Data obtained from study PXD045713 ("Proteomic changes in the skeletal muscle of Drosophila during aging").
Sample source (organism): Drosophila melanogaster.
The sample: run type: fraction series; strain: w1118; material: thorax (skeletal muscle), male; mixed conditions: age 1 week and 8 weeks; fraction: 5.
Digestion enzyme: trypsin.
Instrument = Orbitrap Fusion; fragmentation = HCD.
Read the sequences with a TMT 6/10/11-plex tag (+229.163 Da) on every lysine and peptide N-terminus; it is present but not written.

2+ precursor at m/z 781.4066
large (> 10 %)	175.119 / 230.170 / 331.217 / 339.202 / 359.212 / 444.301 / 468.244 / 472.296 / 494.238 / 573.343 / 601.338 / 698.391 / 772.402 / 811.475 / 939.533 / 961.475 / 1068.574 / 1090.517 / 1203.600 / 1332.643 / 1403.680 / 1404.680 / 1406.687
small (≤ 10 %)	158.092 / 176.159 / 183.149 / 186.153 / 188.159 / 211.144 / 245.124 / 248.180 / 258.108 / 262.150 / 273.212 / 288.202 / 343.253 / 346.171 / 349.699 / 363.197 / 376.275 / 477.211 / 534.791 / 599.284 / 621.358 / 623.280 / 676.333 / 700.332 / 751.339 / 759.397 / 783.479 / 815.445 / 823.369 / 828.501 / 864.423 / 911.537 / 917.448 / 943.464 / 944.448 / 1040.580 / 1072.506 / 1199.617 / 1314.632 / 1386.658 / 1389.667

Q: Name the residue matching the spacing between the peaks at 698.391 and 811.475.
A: Spacing 113.084 -> leucine or isoleucine (L/I), residue mass 113.084.

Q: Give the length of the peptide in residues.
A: 11 amino acid residues.

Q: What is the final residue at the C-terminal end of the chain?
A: Arginine, R.

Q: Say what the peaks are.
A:
175.119,y1
262.150,y2
363.197,y3
494.238,y4
623.280,y5
751.339,y6
864.423,y7
961.475,y8
1090.517,y9
1203.600,y10
359.212,b1
472.296,b2
601.338,b3
698.391,b4
811.475,b5
939.533,b6
1068.574,b7
1199.617,b8
158.092,y1-NH3
245.124,y2-NH3
346.171,y3-NH3
477.211,y4-NH3
943.464,y8-H2O
944.448,y8-NH3
1072.506,y9-H2O
331.217,a1
444.301,a2
573.343,a3
783.479,a5
911.537,a6
1040.580,a7
772.402,prec-H2O^2+
183.149,internal PL-CO
211.144,internal PL
258.108,internal QE
339.202,internal PLQ
468.244,internal EPLQ
599.284,internal PLQEM
700.332,internal PLQEMT
230.170,tag ion

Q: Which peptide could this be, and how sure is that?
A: ELEPLQEMTSR
ID confidence: high

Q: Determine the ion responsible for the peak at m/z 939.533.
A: The ion b6 accounts for m/z 939.533: the first 6 residues (ELEPLQ), charge 1+.

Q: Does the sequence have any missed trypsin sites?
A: Count: 0.